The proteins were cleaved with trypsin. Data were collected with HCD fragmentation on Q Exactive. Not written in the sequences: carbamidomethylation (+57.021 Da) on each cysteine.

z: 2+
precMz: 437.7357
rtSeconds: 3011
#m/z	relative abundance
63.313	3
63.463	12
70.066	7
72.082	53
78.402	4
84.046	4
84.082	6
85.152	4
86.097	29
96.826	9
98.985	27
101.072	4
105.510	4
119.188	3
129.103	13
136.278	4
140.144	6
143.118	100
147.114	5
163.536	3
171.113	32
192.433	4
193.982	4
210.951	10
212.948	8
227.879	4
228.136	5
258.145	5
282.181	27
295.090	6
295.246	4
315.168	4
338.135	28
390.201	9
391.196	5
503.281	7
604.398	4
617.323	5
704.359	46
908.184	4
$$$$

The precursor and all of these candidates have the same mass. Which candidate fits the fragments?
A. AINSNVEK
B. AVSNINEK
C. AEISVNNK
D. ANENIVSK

Pick B, AVSNINEK. Matched b and y fragment ions: 1 for A, 7 for B, 1 for C and 1 for D.

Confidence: 0.98
Identified fragments:
147.11 → y1
390.20 → y3
503.28 → y4
617.32 → y5
704.36 → y6
171.11 → b2
258.15 → b3
129.10 → y1-H2O
143.12 → a2
228.14 → int NI
315.17 → int SNI
72.08 → immonium V
84.05 → immonium E-H2O
84.08 → immonium K-NH3
86.10 → immonium L/I